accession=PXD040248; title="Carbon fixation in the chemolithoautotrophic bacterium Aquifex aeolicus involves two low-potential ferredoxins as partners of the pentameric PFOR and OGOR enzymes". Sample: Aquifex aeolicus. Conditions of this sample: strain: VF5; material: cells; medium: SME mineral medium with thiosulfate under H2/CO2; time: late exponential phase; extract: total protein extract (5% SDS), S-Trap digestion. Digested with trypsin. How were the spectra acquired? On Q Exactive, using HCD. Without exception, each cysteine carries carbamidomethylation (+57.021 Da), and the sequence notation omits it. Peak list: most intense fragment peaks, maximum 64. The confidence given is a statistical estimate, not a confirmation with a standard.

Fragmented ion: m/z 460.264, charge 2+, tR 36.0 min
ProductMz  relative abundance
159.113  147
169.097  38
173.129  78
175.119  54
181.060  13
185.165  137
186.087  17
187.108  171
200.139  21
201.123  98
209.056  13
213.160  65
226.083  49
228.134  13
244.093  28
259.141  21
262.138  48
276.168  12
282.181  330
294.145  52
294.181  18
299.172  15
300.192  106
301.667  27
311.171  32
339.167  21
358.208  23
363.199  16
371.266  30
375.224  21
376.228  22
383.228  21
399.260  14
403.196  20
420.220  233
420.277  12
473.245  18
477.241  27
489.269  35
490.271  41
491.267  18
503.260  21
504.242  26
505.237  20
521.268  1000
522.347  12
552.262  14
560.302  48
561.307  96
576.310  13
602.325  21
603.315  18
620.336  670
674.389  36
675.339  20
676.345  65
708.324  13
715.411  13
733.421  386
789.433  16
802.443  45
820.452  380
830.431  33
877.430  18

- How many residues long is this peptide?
  Length: 9 residues.

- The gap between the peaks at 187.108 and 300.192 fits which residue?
  For a gap of 113.084, the match is leucine or isoleucine (L/I), with residue mass 113.084.

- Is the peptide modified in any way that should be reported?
  No.

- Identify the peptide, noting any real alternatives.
  VSLVTGSTR - high

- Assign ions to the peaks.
  159.113 is a2, 169.097 is b2-H2O, 173.129 is internal SL-CO, 175.119 is y1, 185.165 is internal LV-CO, 187.108 is b2, 201.123 is internal SL, 213.160 is internal LV, 259.141 is y2-NH3, 276.168 is y2, 282.181 is b3-H2O, 300.192 is b3, 301.667 is y6-H2O++, 358.208 is y7-H2O++, 363.199 is y3, 371.266 is a4, 399.260 is b4, 403.196 is y4-NH3, 420.220 is y4, 503.260 is y5-H2O, 504.242 is y5-NH3, 521.268 is y5, 602.325 is y6-H2O, 603.315 is y6-NH3, 620.336 is y6, 715.411 is y7-H2O, 733.421 is y7, 802.443 is y8-H2O, 820.452 is y8

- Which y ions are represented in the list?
  y1, y2, y3, y4, y5, y6, y7 and y8.

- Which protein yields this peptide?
  3-oxoacyl-[acyl-carrier-protein] reductase FabG (fabG, O67610), residues 9 to 17.